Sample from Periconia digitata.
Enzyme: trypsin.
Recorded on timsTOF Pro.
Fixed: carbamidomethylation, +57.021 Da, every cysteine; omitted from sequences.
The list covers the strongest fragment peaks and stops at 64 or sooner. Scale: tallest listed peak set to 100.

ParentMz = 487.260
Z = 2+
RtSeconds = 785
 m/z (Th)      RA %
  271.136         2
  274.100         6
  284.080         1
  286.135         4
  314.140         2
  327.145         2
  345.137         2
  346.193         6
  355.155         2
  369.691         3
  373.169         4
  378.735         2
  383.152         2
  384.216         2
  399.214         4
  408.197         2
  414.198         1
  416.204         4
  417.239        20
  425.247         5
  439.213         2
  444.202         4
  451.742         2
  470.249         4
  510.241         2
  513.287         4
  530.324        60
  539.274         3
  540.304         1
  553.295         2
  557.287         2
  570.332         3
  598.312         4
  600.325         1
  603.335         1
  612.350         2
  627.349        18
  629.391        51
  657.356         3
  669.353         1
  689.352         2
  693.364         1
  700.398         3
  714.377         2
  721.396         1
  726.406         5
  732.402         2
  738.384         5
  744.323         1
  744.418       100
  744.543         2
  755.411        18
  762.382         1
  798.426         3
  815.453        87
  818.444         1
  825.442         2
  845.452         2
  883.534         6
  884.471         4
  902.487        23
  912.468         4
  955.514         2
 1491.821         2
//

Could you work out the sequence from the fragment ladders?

Precursor m/z 487.260 at 2+ works out to 972.505 Da neutral mass.

y series, C-terminal end first, starting from the mass of water plus a proton (19.018):
y(n) 417.239: +398.221 = an unread stretch
y(n) 530.324: +113.085 = L/I
y(n) 629.391: +99.067 = V
y(n) 744.418: +115.027 = D
y(n) 815.453: +71.035 = A
y(n) 902.487: +87.034 = S
From the final y ion to the whole peptide (MH+): 71.03 = A

b series read N-terminus first; origin at a proton (1.007):
b(n) 345.137: +344.130 = an unread stretch
b(n) 444.202: +99.065 = V
b(n) 557.287: +113.085 = L/I
MH+ minus water minus the last b ion: 398.22 = an unread stretch

Result: ASADVL(398.221 Da), incomplete where a mass is shown. Any L could be I.

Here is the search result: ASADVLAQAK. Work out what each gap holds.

Gap 398.221 -> AQAK (398.228)
Its calculated mass is 972.524 Da, and the precursor gives 972.505.

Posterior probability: 0.99
Peak labels:
y7	744.418
y8	815.453
y5	530.324
y6	629.391
y9	902.487
y4	417.239
internal-SAD	274.100
y7-18	726.406
b5	444.202
y9-18	884.471
internal-ADV	286.135
internal-SADV	373.169
b6-18	539.274
y8-17	798.426
b4	345.137
internal-AQA	271.136
b6	557.287
y9^2+	451.742